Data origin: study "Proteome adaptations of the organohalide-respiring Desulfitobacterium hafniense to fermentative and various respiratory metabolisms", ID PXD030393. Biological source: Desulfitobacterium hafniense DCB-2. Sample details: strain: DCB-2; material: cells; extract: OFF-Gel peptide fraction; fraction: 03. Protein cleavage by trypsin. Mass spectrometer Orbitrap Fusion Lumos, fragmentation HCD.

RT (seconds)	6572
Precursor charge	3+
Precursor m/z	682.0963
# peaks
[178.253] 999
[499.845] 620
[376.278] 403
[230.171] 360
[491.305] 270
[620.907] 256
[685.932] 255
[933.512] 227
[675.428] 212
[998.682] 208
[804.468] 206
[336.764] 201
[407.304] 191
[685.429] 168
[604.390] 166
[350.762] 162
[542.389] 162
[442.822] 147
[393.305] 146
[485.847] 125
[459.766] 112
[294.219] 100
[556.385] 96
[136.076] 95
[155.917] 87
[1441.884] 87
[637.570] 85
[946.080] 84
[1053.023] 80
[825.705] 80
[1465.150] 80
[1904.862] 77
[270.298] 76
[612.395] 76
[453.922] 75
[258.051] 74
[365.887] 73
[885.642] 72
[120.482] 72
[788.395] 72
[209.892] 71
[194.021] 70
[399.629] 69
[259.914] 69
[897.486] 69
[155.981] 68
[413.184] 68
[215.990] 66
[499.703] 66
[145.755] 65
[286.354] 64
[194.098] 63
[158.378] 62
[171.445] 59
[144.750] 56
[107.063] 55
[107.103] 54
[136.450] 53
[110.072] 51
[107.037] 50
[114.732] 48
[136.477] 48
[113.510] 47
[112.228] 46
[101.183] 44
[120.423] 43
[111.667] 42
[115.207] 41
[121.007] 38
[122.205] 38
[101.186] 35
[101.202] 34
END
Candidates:
1) (tmt)-K(tmt)LLANIEEALDK(tmt) [0.99]
Calculated mass: 2043.2548 Da
Precursor mass error: +6.0 ppm
Matched intensity: 46%
Bonds covered: 11 of 11
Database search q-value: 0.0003
Source protein: Citrate lyase alpha chain (Dhaf_4206, B8FTX1)
Residues: 52-63
Measured neutral mass: 2043.267 Da
Peak assignments:
230.171,whole tag
294.219,b1^2+
350.762,b2^2+
376.278,y1
407.304,b3^2+
442.822,b4^2+
491.305,y2
499.845,b5^2+
556.385,b6^2+
604.390,y3
612.395,b7-17^2+
620.907,b7^2+
675.428,y4
685.429,b8^2+
685.932,b8^2+ isotope
804.468,y5
933.512,y6
998.682,b5